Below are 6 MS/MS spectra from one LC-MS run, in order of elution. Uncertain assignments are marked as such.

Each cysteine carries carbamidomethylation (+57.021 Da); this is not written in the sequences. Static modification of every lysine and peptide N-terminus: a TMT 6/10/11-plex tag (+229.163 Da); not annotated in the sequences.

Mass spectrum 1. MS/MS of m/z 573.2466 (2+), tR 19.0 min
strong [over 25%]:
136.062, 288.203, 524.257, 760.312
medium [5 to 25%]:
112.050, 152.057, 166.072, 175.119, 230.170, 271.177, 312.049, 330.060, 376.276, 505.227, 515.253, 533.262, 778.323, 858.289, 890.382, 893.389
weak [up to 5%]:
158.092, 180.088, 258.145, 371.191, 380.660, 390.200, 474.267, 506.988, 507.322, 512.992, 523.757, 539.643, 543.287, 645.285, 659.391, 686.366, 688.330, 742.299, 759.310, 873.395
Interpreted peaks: [(158.092, "y1-NH3"), (175.119, "y1"), (230.170, "tag ion"), (271.177, "y2-NH3"), (288.203, "y2"), (390.200, "b1"), (474.267, "y4"), (505.227, "b2"), (524.257, "prec-H3PO4++"), (543.287, "y5-H3PO4"), (645.285, "b4-H3PO4"), (760.312, "b5-H3PO4"), (858.289, "b5"), (873.395, "b6-H3PO4")]
Top candidate: CDS[+79.9663]ADLR
Certainty: 0.99

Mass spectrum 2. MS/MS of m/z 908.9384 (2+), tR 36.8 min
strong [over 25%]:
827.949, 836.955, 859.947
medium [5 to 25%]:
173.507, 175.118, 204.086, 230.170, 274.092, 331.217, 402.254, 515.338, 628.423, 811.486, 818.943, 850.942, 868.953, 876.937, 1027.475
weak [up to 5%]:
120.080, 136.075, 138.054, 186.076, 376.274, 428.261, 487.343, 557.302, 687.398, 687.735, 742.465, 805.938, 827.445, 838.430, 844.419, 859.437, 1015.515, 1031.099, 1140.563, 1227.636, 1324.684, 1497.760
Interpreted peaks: [(175.118, "y1"), (230.170, "tag ion"), (331.217, "b1"), (402.254, "b2"), (428.261, "y4-CH4SO"), (487.343, "a3"), (515.338, "b3"), (557.302, "y5-CH4SO"), (628.423, "b4"), (742.465, "b5"), (811.486, "b6-H3PO4"), (844.419, "y8-CH4SO"), (859.947, "prec-H3PO4++"), (876.937, "prec-CH4SO++"), (1227.636, "b10-H3PO4")]
Top candidate: TALINS[+79.9663]TGEEVAM[+15.9949]R
Certainty: 0.90
Runners-up: TALINST[+79.9663]GEEVAM[+15.9949]R - 0.10

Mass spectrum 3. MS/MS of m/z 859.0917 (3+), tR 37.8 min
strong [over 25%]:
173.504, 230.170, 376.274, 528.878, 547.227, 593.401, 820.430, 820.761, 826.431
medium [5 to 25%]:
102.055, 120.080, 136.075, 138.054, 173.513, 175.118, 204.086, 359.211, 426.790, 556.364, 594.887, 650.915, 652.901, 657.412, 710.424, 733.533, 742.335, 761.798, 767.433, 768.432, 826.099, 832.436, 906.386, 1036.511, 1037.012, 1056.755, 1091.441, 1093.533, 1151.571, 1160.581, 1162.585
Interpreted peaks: [(102.055, "immonium E"), (230.170, "tag ion"), (359.211, "b1"), (376.274, "y1"), (528.878, "y5++"), (593.401, "y6++"), (650.915, "y7++"), (733.533, "y2"), (826.431, "prec-H3PO4+++"), (906.386, "b6"), (1056.755, "y5")]
Top candidate: ESESEDS[+79.9663]SDDEPLIKK
Certainty: 0.45
Runners-up: ESESEDSS[+79.9663]DDEPLIKK - 0.35; ES[+79.9663]ESEDSSDDEPLIKK - 0.10

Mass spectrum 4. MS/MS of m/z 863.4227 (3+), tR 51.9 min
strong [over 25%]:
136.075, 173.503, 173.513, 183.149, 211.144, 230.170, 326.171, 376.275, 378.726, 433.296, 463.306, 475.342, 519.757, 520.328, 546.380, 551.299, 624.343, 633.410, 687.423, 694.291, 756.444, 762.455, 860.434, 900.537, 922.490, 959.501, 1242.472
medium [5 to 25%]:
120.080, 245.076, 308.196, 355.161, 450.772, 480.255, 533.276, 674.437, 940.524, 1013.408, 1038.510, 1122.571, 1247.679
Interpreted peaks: [(136.075, "immonium Y"), (230.170, "tag ion"), (376.275, "y1"), (378.726, "y5-H3PO4++"), (475.342, "y2"), (519.757, "y7++"), (551.299, "b3"), (687.423, "y4"), (756.444, "y5-H3PO4"), (860.434, "b6"), (940.524, "y7-H3PO4"), (959.501, "b7"), (1038.510, "y7"), (1122.571, "b8")]
Top candidate: YSAPPDVYLDEAPSS[+79.9663]PDVK
Certainty: 0.98

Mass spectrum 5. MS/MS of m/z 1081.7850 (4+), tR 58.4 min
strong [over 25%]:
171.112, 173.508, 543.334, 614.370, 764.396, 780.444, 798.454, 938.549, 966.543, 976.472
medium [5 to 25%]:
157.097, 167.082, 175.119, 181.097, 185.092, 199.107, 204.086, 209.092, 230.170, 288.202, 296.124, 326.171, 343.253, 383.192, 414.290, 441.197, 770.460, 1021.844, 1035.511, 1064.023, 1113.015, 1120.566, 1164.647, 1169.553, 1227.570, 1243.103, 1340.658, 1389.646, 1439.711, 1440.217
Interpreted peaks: [(157.097, "internal PS-CO"), (167.082, "internal PS-H2O"), (171.112, "internal LG"), (175.119, "y1"), (181.097, "internal PT-H2O"), (185.092, "internal PS"), (199.107, "internal PT"), (230.170, "tag ion"), (288.202, "y2"), (326.171, "internal PVE"), (343.253, "b1"), (383.192, "internal PTPS"), (414.290, "b2"), (441.197, "internal PVED"), (543.334, "b3"), (614.370, "b4"), (764.396, "y6"), (770.460, "a6"), (780.444, "b6-H2O"), (798.454, "b6"), (938.549, "a8"), (966.543, "b8"), (976.472, "y8"), (1035.511, "y19-H3PO4++"), (1064.023, "y20-H3PO4++"), (1113.015, "y20++"), (1120.566, "y21-H3PO4++"), (1164.647, "b10"), (1169.553, "y21++"), (1340.658, "y25-H3PO4++"), (1389.646, "y25++"), (1439.711, "y27-H3PO4++"), (1440.217, "y27-H3PO4++ iso1")]
Top candidate: LAEAPSPAPTPSPTPVEDLGPQTSTSPGRLS[+79.9663]PDFAEELR
Certainty: 0.50
Runners-up: LAEAPSPAPTPSPTPVEDLGPQTSTS[+79.9663]PGRLSPDFAEELR - 0.20; LAEAPSPAPTPSPTPVEDLGPQTS[+79.9663]TSPGRLSPDFAEELR - 0.05

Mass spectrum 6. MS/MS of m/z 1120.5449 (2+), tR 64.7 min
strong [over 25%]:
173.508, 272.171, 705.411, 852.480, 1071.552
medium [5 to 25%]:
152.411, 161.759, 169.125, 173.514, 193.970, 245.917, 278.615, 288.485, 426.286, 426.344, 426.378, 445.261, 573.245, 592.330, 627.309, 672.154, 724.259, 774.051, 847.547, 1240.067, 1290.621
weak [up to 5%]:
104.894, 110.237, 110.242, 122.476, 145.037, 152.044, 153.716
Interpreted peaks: [(272.171, "y2"), (445.261, "b3"), (592.330, "b4"), (627.309, "y5"), (705.411, "b5"), (852.480, "b6"), (1071.552, "prec-H3PO4++"), (1290.621, "y12-H3PO4")]
Top candidate: GASFLFPPAESLS[+79.9663]PEEPR
Certainty: 0.65
Runners-up: GASFLFPPAES[+79.9663]LSPEEPR - 0.20

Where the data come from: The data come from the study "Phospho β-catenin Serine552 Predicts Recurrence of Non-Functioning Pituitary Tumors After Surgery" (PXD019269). The sample derives from Homo sapiens. Phosphoproteomic comparison of non-functioning pituitary neuroendocrine tumours grouped as non-invasive/non-recurrent, invasive and recurrent, aiming to find phosphorylation markers of recurrence after surgery. Tumour lysates were pooled per subgroup, TMT 4-plex labelled, combined, fractionated into 12 fractions and each fraction run in duplicate. Conditions of this sample: material: pituitary tumour tissue; clinical group: non-functioning pituitary tumour; extract: TiO2 phosphopeptide enrichment; tmt channels: non-invasive/non-recurrent (126), invasive (127, 129), recurrent (130); fraction: bRPLC fraction 10. Digest: trypsin. Data were collected with HCD fragmentation on LTQ Orbitrap.